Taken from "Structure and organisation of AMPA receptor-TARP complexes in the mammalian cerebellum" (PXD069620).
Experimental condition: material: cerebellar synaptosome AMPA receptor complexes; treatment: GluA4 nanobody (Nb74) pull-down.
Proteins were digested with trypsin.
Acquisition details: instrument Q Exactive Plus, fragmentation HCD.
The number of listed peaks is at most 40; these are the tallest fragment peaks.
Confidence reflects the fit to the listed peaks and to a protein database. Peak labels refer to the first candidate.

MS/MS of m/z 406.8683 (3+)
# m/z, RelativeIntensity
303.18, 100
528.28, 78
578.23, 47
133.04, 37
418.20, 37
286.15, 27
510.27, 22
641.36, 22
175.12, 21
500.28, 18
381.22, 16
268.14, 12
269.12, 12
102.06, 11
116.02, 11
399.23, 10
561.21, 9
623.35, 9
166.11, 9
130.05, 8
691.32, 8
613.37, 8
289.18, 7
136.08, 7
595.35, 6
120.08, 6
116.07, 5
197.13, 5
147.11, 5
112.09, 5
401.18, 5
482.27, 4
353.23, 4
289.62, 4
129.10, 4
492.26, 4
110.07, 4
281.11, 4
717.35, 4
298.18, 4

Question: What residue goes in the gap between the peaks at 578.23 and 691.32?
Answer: The gap is 113.09, which matches leucine or isoleucine (L/I), residue mass 113.08.

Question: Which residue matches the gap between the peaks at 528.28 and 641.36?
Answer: Taking the difference yields 113.08, in agreement with leucine or isoleucine (L/I), residue mass 113.08.

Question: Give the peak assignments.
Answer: 175.12 -> y1+; 303.18 -> y2+; 418.20 -> y3+; 578.23 -> y4+; 289.62 -> y4++; 691.32 -> y5+; 286.15 -> b2+; 399.23 -> b3+; 528.28 -> b4+; 641.36 -> b5+; 401.18 -> y3-NH3+; 561.21 -> y4-NH3+; 281.11 -> y4-NH3++; 268.14 -> b2-H2O+; 269.12 -> b2-NH3+; 381.22 -> b3-H2O+; 510.27 -> b4-H2O+; 623.35 -> b5-H2O+; 102.06 -> a1+; 500.28 -> a4+; 613.37 -> a5+; 112.09 -> imm R-NH3; 133.04 -> imm C(cam)

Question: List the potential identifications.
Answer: ERLELC[+57.0215]DQR (0.99)

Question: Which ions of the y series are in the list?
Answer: y1, y2, y3, y4 and y5.

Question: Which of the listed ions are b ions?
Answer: b2, b3, b4 and b5.

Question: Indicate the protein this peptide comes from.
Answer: Ubiquinol-cytochrome c reductase hinge protein (UQCRH, A0A4X1WAN4), residues 48 to 56; the same sequence is also encoded elsewhere (other genes: 2).